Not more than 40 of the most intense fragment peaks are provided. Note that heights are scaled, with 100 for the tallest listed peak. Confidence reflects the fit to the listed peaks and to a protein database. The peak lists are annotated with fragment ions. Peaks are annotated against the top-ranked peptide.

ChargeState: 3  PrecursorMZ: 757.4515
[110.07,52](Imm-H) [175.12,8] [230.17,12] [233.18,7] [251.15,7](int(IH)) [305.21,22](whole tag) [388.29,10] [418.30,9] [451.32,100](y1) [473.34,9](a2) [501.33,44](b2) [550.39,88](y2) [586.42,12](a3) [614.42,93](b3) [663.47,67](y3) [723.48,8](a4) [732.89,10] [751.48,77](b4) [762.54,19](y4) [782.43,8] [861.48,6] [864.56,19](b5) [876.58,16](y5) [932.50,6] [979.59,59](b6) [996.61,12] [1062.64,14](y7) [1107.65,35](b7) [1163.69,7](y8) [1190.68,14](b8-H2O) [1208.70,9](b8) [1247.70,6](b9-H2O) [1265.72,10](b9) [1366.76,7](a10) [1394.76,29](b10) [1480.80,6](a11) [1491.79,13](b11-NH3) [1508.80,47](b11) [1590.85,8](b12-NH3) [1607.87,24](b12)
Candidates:
1. (tmtpro)-PVIHIDQTGENVIVK(tmtpro) - 99%
Mods: a TMTpro tag on the N-terminus and a TMTpro tag on K15
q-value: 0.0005
Measured neutral mass: 2269.333 Da
Residues the ladder does not order: P1-V2

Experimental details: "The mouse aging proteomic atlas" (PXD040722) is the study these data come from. The sample originates from Mus musculus. Enzymatic digestion was performed using trypsin. Spectra from Orbitrap Fusion Lumos.